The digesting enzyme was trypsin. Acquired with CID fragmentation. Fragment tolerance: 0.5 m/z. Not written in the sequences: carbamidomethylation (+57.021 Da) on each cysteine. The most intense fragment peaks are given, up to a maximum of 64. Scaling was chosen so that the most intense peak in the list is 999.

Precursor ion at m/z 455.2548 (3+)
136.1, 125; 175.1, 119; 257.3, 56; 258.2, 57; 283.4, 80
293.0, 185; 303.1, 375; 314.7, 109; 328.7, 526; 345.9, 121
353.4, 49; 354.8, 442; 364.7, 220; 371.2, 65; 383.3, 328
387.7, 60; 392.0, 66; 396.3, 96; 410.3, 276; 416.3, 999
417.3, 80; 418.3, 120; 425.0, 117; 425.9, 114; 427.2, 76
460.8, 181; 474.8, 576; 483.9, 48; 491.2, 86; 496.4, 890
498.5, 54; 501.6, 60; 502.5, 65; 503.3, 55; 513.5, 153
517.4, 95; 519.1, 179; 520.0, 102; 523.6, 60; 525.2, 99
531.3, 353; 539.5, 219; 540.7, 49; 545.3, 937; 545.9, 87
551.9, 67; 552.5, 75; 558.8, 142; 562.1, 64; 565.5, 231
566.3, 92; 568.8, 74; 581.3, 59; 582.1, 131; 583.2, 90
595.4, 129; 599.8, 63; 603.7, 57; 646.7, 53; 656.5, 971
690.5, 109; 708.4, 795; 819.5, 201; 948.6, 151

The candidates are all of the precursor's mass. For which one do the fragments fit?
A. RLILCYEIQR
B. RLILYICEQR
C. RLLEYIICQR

(A)
The number of matched b and y ions is 18 for A, 9 for B and 8 for C.

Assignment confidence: near certain, 99%
Peak identities: 175.1 [y1], 303.1 [y2], 416.3 [y3], 545.3 [y4], 708.4 [y5], 354.8 [y5++], 491.2 [y7++], 383.3 [b3], 496.4 [b4], 656.5 [b5], 328.7 [b5++], 819.5 [b6], 410.3 [b6++], 948.6 [b7], 474.8 [b7++], 531.3 [b8++], 345.9 [y5-H2O++], 595.4 [b9++ or y9-H2O++], 136.1 [Y immonium], 417.3 [y3 isotope]